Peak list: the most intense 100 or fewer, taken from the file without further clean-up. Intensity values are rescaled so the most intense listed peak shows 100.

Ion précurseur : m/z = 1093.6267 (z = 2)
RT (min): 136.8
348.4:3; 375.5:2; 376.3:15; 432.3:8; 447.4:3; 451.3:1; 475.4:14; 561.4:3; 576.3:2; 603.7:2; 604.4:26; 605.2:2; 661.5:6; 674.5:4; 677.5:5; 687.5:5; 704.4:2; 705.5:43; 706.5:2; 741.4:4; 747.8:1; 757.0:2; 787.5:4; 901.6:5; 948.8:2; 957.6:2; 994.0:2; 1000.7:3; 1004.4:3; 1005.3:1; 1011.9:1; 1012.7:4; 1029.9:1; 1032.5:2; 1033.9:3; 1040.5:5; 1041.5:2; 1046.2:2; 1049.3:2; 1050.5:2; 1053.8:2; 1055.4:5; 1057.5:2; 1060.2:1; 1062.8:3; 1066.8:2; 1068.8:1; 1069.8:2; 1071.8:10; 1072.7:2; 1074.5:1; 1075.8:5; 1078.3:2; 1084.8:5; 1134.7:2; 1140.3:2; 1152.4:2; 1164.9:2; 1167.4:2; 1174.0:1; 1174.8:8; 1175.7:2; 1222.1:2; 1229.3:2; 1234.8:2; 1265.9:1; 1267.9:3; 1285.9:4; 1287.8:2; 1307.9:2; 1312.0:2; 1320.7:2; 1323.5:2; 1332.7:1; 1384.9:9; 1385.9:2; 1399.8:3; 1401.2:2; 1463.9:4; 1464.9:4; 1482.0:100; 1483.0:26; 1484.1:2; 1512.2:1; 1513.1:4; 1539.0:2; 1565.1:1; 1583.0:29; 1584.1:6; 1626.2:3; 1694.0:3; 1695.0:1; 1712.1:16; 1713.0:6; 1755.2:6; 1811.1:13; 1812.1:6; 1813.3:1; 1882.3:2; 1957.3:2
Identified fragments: y(14) 1482.0 | b(4) 705.5 | y(15) 1583.0 | b(3) 604.4 | y(14) M+1 1483.0 | y(16) 1712.1 | b(1) 376.3 | b(2) 475.4 | y(17) 1811.1 | a(8) 1071.8 | y(13) 1384.9 | y(4) 432.3 | y(11) 1174.8 | y(15) M+1 1584.1 | b(15) 1812.1 | b(14) 1755.2 | y(16) M+1 1713.0 | a(4) 677.5 | y(8) 901.6 | b(4)-H2O 687.5 | prec-H2O²⁺ 1084.8 | b(7) 1012.7 | b(10) 1285.9 | y(14)²⁺ 741.4 | y(6) 674.5 | y(7) 787.5 | b(12) 1513.1 | y(14)-NH3 1464.9 | y(14)-H2O 1463.9 | y(5) 561.4 | b(13) 1626.2 | y(9) 1000.7 | b(11) 1399.8 | y(16)-H2O 1694.0 | a(1) 348.4 | a(2) 447.4 | b(10)-H2O 1267.9 | y(12) 1287.8 | y(13) M+1 1385.9 | b(4) M+1 706.5 | y(11) M+1 1175.7 | b(15) M+1 1813.3
Proposed peptides:
#1 [+304.2071]-AVETPPLSSVNLLEGLSR [confident]
Mods: a TMTpro tag on the N-terminus | Error: +5.0 ppm | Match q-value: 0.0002 | Source protein: GTPase-activating protein and VPS9 domain-containing protein 1 (GAPVD1, Q14C86) | Residues: 387-404 | Species: Homo sapiens | Neutral mass: 2185.239 Da

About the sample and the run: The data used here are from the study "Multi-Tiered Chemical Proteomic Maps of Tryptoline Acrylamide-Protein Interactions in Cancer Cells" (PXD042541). The sample under study is from Homo sapiens. Experimental condition: strain: Ramos; material: cells. The sample was digested using trypsin. Fragment ions were generated by CID. MS2 resolution: low (0.5 m/z tolerance).